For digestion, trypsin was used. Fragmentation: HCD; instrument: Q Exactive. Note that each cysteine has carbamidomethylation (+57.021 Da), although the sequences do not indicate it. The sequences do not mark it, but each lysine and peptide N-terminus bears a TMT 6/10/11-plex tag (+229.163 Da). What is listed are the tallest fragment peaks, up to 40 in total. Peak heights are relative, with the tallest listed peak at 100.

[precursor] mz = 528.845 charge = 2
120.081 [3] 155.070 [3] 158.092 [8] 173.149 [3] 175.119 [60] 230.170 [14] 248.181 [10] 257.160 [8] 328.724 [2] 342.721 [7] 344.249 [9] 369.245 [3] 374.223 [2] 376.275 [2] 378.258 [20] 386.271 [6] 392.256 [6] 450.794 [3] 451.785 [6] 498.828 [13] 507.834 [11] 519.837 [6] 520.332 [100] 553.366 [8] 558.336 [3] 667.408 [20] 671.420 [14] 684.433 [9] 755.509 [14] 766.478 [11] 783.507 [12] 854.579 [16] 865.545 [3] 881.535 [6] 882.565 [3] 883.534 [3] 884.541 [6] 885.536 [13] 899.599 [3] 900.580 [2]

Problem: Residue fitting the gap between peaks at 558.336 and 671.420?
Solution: The observed gap, 113.084, agrees with the residue mass of leucine or isoleucine (L/I), 113.084.

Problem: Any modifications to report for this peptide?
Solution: No, none.

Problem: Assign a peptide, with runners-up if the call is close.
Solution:
1. RLANVVR (confidence 95%)

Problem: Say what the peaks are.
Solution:
* 520.332 = p-NH3++
* 175.119 = y1
* 667.408 = b4-NH3
* 854.579 = a6
* 230.170 = intact tag
* 755.509 = a5
* 671.420 = y6
* 783.507 = b5
* 766.478 = b5-NH3
* 684.433 = b4
* 553.366 = b3-NH3
* 158.092 = y1-NH3
* 257.160 = y2-NH3
* 342.721 = b4++
* 392.256 = b5++
* 519.837 = p-H2O++
* 386.271 = b1
* 558.336 = y5
* 882.565 = b6
* 865.545 = b6-NH3

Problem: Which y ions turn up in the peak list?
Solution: y1, y5 and y6.

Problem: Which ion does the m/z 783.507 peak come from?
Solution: m/z 783.507 is identified as b5, representing the first 5 residues (RLANV), charge 1+.